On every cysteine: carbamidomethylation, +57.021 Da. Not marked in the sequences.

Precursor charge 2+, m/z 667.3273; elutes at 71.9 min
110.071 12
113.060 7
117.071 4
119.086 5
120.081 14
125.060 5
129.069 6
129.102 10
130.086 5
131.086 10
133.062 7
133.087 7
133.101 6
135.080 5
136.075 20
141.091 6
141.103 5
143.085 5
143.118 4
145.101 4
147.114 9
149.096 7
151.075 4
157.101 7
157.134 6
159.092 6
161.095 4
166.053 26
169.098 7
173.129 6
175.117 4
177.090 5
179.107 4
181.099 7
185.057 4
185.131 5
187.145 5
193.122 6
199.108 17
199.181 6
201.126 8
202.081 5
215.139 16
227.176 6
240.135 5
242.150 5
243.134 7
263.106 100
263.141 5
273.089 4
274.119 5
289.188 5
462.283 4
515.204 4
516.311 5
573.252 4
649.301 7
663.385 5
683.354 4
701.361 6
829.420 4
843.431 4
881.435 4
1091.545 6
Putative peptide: APALGGSFAGLEPM(+15.99), tentative; APALGGSFAGLEP(+15.99)M, speculative
The peaks do not settle the modification site.
Precursor neutral mass: 1332.640 Da
Peak labels, assuming the first: 263.11 [y(2)], 166.05 [y(1)], 199.11 [y(2)-64], 120.08 [imm F], 169.10 [b(2)], 701.36 [b(8)], 240.14 [b(3)], 202.08 [internal-GGS], 242.15 [internal-ALG], 141.10 [a(2)], 829.42 [b(10)], 683.35 [b(8)-18]

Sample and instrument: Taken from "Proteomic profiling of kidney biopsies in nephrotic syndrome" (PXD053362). The sample was prepared from Homo sapiens. The sample: material: laser-microdissected kidney biopsy tissue (FFPE); clinical group: idiopathic nephrotic syndrome. For digestion, trypsin was used. Acquisition details: instrument Orbitrap Exploris 480, fragmentation HCD.